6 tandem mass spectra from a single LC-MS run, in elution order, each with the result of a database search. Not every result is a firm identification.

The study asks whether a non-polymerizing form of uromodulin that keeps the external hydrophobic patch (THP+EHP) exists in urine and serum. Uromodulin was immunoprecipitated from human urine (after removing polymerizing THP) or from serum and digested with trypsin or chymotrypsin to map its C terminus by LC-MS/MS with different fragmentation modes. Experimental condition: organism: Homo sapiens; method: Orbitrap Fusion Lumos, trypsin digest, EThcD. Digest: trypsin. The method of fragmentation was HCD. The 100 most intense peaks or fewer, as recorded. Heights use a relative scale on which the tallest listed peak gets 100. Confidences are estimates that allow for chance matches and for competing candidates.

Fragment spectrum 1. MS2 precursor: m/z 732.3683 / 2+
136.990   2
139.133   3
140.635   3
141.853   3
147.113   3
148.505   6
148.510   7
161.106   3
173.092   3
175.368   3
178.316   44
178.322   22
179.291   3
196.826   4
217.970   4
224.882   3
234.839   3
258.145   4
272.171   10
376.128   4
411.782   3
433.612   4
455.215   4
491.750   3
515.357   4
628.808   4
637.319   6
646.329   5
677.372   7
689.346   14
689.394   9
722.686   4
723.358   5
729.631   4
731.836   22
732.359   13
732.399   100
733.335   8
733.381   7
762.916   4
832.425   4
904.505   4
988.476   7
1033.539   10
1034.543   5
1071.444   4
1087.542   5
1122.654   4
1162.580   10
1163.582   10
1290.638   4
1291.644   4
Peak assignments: 1033.539: y8; 1163.582: y9 isotope; 1162.580: y9; 272.171: y2; 677.372: y5; 637.319: y10-NH3++; 1034.543: y8 isotope; 723.358: parent-NH3++; 1290.638: y10; 904.505: y7; 1291.644: y10 isotope; 173.092: b2
Putative peptide: ATQEENINYKPR picked at isotope +1 (99%)
Calculated monoisotopic mass: 1461.7212 Da
Measured neutral mass: 1462.722 Da (M+1 peak)

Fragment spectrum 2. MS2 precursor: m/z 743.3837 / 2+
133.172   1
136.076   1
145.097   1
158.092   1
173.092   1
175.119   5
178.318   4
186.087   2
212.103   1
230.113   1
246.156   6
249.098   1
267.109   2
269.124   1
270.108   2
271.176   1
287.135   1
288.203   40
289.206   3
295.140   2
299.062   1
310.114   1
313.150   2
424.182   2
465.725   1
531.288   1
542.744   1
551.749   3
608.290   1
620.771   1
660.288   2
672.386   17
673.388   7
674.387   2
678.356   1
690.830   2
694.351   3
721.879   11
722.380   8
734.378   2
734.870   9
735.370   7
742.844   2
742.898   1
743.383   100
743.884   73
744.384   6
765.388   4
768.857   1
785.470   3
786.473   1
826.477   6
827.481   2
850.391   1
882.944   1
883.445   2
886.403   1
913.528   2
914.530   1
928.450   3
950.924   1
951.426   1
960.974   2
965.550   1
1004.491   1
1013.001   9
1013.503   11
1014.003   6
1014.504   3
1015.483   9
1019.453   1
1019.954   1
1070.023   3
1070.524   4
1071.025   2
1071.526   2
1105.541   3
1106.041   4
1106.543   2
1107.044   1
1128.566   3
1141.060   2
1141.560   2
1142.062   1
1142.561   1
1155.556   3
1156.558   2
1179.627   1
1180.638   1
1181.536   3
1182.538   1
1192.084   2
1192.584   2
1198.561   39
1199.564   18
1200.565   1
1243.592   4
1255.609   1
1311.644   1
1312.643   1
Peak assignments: 743.383: parent++; 743.884: parent++ isotope; 288.203: y2; 1198.561: b10; 1199.564: b10 isotope; 734.870: parent-NH3++; 735.370: parent-NH3++ isotope; 744.384: parent++ 2nd isotope; 826.477: y7; 175.119: y1; 289.206: y2 isotope; 1181.536: b10-NH3; 660.288: b5; 827.481: y7 isotope; 734.378: parent-H2O++; 1311.644: b11; 1200.565: b10 2nd isotope; 1182.538: b10-NH3 isotope; 271.176: y2-NH3; 1180.638: y10-NH3; 158.092: y1-NH3; 965.550: y8-NH3; 1312.643: b11 isotope
Putative peptide: (+43.01)-MNSQRPVNLDLR (35%)
Measured neutral mass: 1484.753 Da

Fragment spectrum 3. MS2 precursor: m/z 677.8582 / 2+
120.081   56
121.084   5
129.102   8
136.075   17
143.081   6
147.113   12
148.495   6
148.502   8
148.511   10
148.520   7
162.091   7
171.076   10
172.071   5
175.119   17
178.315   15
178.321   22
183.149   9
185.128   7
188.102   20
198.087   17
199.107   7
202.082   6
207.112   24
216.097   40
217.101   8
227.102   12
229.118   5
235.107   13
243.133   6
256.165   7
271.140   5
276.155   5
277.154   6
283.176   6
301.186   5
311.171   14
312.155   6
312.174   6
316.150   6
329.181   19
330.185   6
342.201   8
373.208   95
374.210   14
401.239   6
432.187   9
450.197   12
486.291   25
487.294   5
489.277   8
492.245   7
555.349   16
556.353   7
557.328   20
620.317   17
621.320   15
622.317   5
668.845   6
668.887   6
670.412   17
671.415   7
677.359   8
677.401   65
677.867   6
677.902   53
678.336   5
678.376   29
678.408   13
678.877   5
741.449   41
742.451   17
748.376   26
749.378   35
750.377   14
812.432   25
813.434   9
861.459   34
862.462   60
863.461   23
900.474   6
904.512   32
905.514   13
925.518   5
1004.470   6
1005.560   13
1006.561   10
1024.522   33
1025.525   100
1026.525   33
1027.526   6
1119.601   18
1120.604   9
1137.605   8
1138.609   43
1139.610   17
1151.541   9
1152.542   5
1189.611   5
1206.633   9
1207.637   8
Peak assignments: 373.208: y3; 120.081: Imm-F; 741.449: y7; 904.512: y8; 486.291: y4; 207.112: a2; 557.328: y5; 1119.601: y10; 670.412: y6; 136.075: Imm-Y; 742.451: y7 isotope; 374.210: y3 isotope; 235.107: b2; 1005.560: y9; 905.514: y8 isotope; 147.113: y1; 450.197: b4; 1006.561: y9 isotope; 1206.633: y11; 1120.604: y10 isotope; 432.187: b4-H2O; 677.359: parent++; 129.102: y1-H2O; 1207.637: y11 isotope; 256.165: ALA internal; 671.415: y6 isotope; 668.845: parent-NH3++; 677.867: parent++ isotope; 487.294: y4 isotope; 1189.611: y11-NH3; 121.084: Imm-F isotope; 276.155: y2
Putative peptide: FSNTYALALPEK picked at isotope +1 (99%)
Calculated monoisotopic mass: 1352.6976 Da
Measured neutral mass: 1353.702 Da (M+1 peak)

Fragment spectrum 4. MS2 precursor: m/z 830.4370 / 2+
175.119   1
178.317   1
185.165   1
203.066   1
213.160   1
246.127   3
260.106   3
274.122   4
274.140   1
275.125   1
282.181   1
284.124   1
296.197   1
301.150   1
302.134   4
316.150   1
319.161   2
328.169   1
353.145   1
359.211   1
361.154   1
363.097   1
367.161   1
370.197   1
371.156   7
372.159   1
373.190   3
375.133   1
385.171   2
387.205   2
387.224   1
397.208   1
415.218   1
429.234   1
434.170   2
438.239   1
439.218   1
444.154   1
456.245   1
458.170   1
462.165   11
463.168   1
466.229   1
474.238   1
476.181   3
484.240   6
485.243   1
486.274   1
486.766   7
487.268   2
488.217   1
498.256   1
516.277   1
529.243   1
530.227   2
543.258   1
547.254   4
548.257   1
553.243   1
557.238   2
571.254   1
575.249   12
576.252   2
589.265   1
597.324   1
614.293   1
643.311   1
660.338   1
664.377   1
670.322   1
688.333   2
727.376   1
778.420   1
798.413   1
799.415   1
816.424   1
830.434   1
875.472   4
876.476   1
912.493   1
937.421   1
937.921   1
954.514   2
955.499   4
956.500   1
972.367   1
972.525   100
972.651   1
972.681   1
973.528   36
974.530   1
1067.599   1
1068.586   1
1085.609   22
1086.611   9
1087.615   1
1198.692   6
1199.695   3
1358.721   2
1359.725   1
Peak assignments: 972.525: y9; 973.528: y9 isotope; 1085.609: y10; 575.249: b5; 462.165: b4; 1086.611: y10 isotope; 486.766: y9++; 1198.692: y11; 274.122: C(+57.02)I internal; 955.499: y9-NH3; 547.254: a5; 302.134: b3; 875.472: y8; 1199.695: y11 isotope; 246.127: C(+57.02)I-CO internal; 260.106: VC(+57.02) internal; 373.190: VC(+57.02)I internal; 487.268: y9++ isotope; 434.170: a4; 576.252: b5 isotope; 557.238: b5-H2O; 1358.721: y12; 387.205: C(+57.02)II internal; 688.333: b6; 954.514: y9-H2O; 956.500: y9-NH3 isotope; 830.434: parent++; 974.530: y9 2nd isotope; 463.168: b4 isotope; 876.476: y8 isotope; 660.338: a6; 444.154: b4-H2O; 1359.725: y12 isotope; 375.133: DVC(+57.02) internal; 670.322: b6-H2O; 203.066: b2; 175.119: y1; 438.239: y8++; 488.217: DVC(+57.02)I internal; 486.274: VC(+57.02)II internal; 548.257: a5 isotope; 778.420: y7; 664.377: y6; 284.124: b3-H2O; 429.234: y8-H2O++; 1068.586: y10-NH3; 614.293: PPNSFA internal; 274.140: a3; 543.258: PPNSF internal; 1087.615: y10 2nd isotope; 275.125: C(+57.02)I internal isotope; 1067.599: y10-H2O
Putative peptide: SDVC(+57.02)IIPPNSFALAR (90%)
Calculated monoisotopic mass: 1658.8450 Da
Measured neutral mass: 1658.859 Da

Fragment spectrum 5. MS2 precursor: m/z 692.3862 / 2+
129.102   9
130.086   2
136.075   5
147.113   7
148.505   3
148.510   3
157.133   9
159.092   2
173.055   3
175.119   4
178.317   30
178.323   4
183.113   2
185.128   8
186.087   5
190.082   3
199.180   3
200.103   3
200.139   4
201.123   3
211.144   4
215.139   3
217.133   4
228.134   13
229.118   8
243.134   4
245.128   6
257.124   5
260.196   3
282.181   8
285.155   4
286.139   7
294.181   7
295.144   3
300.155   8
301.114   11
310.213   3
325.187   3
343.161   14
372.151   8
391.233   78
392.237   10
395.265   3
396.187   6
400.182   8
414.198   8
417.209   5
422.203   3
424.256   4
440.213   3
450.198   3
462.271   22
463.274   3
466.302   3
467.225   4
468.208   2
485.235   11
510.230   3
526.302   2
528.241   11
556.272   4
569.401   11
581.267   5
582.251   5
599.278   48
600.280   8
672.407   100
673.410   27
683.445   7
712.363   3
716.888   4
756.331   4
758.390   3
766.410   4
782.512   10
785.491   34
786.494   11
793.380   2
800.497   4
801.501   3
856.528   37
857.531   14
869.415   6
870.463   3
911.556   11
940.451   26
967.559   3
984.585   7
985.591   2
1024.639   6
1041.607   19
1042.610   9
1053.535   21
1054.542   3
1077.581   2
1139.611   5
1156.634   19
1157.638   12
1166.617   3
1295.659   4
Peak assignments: 672.407: y6; 391.233: y3; 599.278: b6; 856.528: y8; 785.491: y7; 673.410: y6 isotope; 462.271: y4; 1156.634: y11; 1041.607: y10; 857.531: y8 isotope; 343.161: b3; 228.134: b2; 1157.638: y11 isotope; 786.494: y7 isotope; 528.241: b5; 301.114: DGQ internal; 392.237: y3 isotope; 1042.610: y10 isotope; 157.133: AL-CO internal; 129.102: y1-H2O; 372.151: DGQA internal; 414.198: LDGQ internal; 400.182: b4; 600.280: b6 isotope; 282.181: ALP internal; 229.118: LD internal; 185.128: AL internal; 286.139: LDG internal; 147.113: y1; 984.585: y9; 294.181: y2; 245.128: PF internal; 582.251: b6-NH3; 581.267: b6-H2O; 257.124: GQA internal; 1139.611: y11-NH3; 186.087: GQ internal; 217.133: PF-CO internal; 211.144: LP internal; 200.139: a2; 510.230: b5-H2O; 967.559: y9-NH3; 463.274: y4 isotope; 200.103: QA internal; 201.123: LD-CO internal; 395.265: ALPL internal; 712.363: b7; 173.055: DG internal; 130.086: y1-NH3; 526.302: PLAPF internal; 985.591: y9 isotope
Putative peptide: (+43.01)-ALDGQALPLAPFK (80%)
Measured neutral mass: 1382.758 Da

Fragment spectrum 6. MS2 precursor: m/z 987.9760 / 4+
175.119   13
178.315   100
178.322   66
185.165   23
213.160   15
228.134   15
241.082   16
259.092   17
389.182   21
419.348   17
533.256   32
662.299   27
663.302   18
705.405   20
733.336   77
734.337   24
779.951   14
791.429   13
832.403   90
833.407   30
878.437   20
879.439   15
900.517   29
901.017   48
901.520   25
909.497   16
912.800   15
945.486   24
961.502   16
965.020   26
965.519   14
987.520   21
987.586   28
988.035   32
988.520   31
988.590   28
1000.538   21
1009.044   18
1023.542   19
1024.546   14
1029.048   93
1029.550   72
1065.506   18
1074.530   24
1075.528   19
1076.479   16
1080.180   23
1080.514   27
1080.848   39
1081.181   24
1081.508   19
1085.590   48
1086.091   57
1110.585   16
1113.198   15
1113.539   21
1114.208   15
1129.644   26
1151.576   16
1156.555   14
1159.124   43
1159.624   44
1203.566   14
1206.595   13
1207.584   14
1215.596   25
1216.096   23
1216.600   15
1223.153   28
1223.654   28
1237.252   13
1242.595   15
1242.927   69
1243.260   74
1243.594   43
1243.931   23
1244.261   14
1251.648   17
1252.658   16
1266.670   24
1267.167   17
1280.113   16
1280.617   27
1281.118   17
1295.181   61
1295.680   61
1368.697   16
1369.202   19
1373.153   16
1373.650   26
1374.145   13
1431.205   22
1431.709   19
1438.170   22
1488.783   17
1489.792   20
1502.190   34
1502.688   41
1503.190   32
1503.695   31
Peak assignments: 832.403: y8; 733.336: y7; 1502.688: b26++ isotope; 1502.190: b26++; 533.256: y5; 1503.190: b26++ 2nd isotope; 1503.695: b26++ 3rd isotope; 833.407: y8 isotope; 662.299: y6; 1280.617: b22++ isotope; 1373.650: b24++ isotope; 1215.596: b21++; 734.337: y7 isotope; 1074.530: y10; 945.486: y9; 1216.096: b21++ isotope; 1489.792: b13 isotope; 1075.528: y10 isotope; 663.302: y6 isotope; 1281.118: b22++ 2nd isotope; 1488.783: b13; 1280.113: b22++; 1373.153: b24++; 1216.600: b21++ 2nd isotope; 1203.566: y11; 1374.145: b24++ 2nd isotope; 1206.595: b21-H2O++
Putative peptide: GITQMLEIALRDFPKDDVEEEEGEEEIVAEGEEAK picked at isotope +1 (90%)
Calculated monoisotopic mass: 3946.8518 Da
Measured neutral mass: 3947.875 Da (M+1 peak)